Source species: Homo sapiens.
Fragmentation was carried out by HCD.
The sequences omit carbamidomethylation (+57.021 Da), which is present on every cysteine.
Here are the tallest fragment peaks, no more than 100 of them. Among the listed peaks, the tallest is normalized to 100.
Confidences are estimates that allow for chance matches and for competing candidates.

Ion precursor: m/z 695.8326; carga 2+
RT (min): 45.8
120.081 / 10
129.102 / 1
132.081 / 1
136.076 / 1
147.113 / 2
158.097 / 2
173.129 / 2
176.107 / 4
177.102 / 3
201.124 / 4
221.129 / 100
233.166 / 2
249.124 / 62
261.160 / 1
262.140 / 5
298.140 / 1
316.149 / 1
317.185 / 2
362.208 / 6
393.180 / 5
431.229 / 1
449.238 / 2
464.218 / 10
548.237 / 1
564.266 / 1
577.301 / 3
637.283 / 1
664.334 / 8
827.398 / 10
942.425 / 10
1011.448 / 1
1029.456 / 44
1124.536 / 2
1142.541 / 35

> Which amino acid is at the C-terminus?
K (lysine).

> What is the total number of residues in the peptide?
12 amino acid residues.

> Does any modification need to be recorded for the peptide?
None to report.

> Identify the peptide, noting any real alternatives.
{"TFISDYSIAMDK": "99%"}

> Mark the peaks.
m/z 120.08: imm. F
m/z 129.10: y1-H2O+
m/z 136.08: imm. Y
m/z 147.11: y1+
m/z 173.13: int IS-CO
m/z 201.12: int IS
m/z 221.13: a2+
m/z 233.17: int FI-CO
m/z 249.12: b2+
m/z 261.16: int FI
m/z 262.14: y2+
m/z 298.14: int ISD-H2O
m/z 316.15: int ISD
m/z 362.21: b3+
m/z 393.18: y3+
m/z 431.23: b4-H2O+
m/z 449.24: b4+
m/z 464.22: y4+
m/z 564.27: b5+
m/z 577.30: y5+
m/z 664.33: y6+
m/z 827.40: y7+
m/z 942.43: y8+
m/z 1011.45: y9-H2O+
m/z 1029.46: y9+
m/z 1124.54: y10-H2O+
m/z 1142.54: y10+

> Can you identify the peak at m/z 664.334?
That's y6+ at m/z 664.334, in other words the last 6 residues (SIAMDK), charge 1+.

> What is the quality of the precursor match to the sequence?
m/z (calc) = 695.8316; error = +1.5 ppm.

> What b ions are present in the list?
b2, b3, b4 and b5.

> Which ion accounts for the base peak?
Ion a2+ is the peak at m/z 221.129: the first 2 residues (TF), charge 1+, minus CO.